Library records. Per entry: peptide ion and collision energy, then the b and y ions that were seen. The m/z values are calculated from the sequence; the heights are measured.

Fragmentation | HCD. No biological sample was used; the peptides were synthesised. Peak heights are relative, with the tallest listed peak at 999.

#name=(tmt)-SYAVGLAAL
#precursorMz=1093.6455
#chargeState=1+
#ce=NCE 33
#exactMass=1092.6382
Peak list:
317.20   230 (b1)
480.27   400 (b2)
551.30   999 (b3)
650.37   659 (b4)
707.39   699 (b5)
820.48   509 (b6)
891.51   410 (b7)
962.55   170 (b8)

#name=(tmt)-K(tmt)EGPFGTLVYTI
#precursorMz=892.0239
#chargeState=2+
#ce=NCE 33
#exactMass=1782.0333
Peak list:
233.15   90 (y2)
396.21   30 (y3)
537.82   40 (b6²⁺)
587.43   30 (b1)
588.34   370 (b7²⁺)
644.89   929 (b8²⁺)
694.42   999 (b9²⁺)
716.47   30 (b2)
773.49   10 (b3)
775.95   290 (b10²⁺)
826.48   90 (b11²⁺)
1017.61   20 (b5)
1074.63   10 (b6)
1175.68   20 (b7)
1288.77   30 (b8)
1387.83   40 (b9)

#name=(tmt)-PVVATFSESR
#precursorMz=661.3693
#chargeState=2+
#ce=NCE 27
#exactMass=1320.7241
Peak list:
175.12   210 (y1)
262.15   999 (y2)
426.29   260 (b2)
525.36   270 (b3)
596.40   180 (b4)
625.29   60 (y5)
697.44   180 (b5)
726.34   130 (y6)
797.38   220 (y7)
844.51   120 (b6)
896.45   200 (y8)
931.55   70 (b7)
995.52   130 (y9)
1060.59   340 (b8)
1147.62   70 (b9)

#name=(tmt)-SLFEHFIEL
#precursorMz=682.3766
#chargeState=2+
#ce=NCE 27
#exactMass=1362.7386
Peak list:
261.14   20 (y2)
374.23   30 (y3)
422.23   629 (b5²⁺)
495.77   999 (b6²⁺)
521.30   30 (y4)
552.31   589 (b7²⁺)
577.35   20 (b3)
616.83   879 (b8²⁺)
658.36   20 (y5)
706.40   120 (b4)
843.46   140 (b5)
990.52   60 (b6)

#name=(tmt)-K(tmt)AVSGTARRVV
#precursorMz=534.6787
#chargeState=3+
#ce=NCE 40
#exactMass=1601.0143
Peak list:
217.15   100 (y2)
294.22   500 (b1²⁺)
329.74   999 (b2²⁺)
373.26   539 (y3)
379.27   999 (b3²⁺)
422.79   300 (b4²⁺)
451.30   180 (b5²⁺)
501.82   300 (b6²⁺)
508.30   120 (y10²⁺)
537.34   460 (b7²⁺)
587.43   100 (b1)
615.39   579 (b8²⁺)
693.44   340 (b9²⁺)
701.44   399 (y6)
758.46   180 (y7)
845.50   340 (y8)
944.56   140 (y9)
1015.60   120 (y10)

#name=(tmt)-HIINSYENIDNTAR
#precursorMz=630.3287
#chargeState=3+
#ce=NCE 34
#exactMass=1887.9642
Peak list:
175.12   140 (y1)
184.12   30 (b1²⁺)
240.66   90 (b2²⁺)
246.16   80 (y2)
297.20   190 (b3²⁺)
345.18   10 (y6²⁺)
347.20   90 (y3)
354.22   729 (b4²⁺)
367.23   799 (b1)
397.74   639 (b5²⁺)
461.25   549 (y4)
480.31   999 (b2)
543.79   170 (b7²⁺)
576.27   899 (y5)
593.40   629 (b3)
600.81   80 (b8²⁺)
657.36   30 (b9²⁺)
689.36   360 (y6)
707.44   340 (b4)
794.47   350 (b5)
803.40   739 (y7)
932.44   549 (y8)
957.54   80 (b6)
1086.58   70 (b7)
1095.51   130 (y9)
1182.54   90 (y10)
1200.62   50 (b8)
1296.58   80 (y11)

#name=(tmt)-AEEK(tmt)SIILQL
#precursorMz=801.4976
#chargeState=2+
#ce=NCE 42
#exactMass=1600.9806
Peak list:
132.10   20 (y1)
260.16   40 (y2)
301.21   100 (b1)
430.25   110 (b2)
502.29   709 (b5²⁺)
558.84   999 (b6²⁺)
615.38   589 (b7²⁺)
671.92   180 (b8²⁺)
735.95   70 (b9²⁺)
916.55   60 (b4)
1003.58   100 (b5)
1116.67   70 (b6)
1229.75   30 (b7)

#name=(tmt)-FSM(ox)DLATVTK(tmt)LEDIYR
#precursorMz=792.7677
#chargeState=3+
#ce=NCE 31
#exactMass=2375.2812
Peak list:
175.12   380 (y1)
338.18   50 (y2)
377.24   150 (b1)
451.27   999 (y3)
464.27   40 (b2)
566.29   190 (y4)
583.34   70 (y7²⁺)
633.87   90 (y8²⁺)
683.40   100 (y9²⁺)
695.34   50 (y5)
726.33   240 (b4)
733.92   90 (y10²⁺)
769.44   120 (y11²⁺)
784.94   140 (b10²⁺)
808.42   120 (y6)
825.99   609 (y12²⁺)
839.42   30 (b5)
841.48   60 (b11²⁺)
883.50   110 (y13²⁺)
906.00   140 (b12²⁺)
910.45   60 (b6)
963.52   879 (b13²⁺)
1000.53   120 (y15²⁺)
1011.50   50 (b7)
1020.06   130 (b14²⁺)
1101.59   190 (b15²⁺)
1165.68   30 (y7)
1266.73   130 (y8)

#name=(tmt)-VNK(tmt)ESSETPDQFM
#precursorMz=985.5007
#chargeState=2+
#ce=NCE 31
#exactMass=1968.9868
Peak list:
150.06   40 (y1)
297.13   50 (y2)
329.24   70 (b1)
425.19   30 (y3)
443.28   20 (b2)
552.33   40 (b6²⁺)
616.85   250 (b7²⁺)
637.27   200 (y5)
667.37   470 (b8²⁺)
715.90   30 (b9²⁺)
738.31   50 (y6)
773.41   999 (b10²⁺)
800.54   20 (b3)
837.44   669 (b11²⁺)
910.98   250 (b12²⁺)
929.58   50 (b4)
1016.61   30 (b5)
1103.65   20 (b6)
1232.69   80 (b7)
1333.74   120 (b8)
1545.82   10 (b10)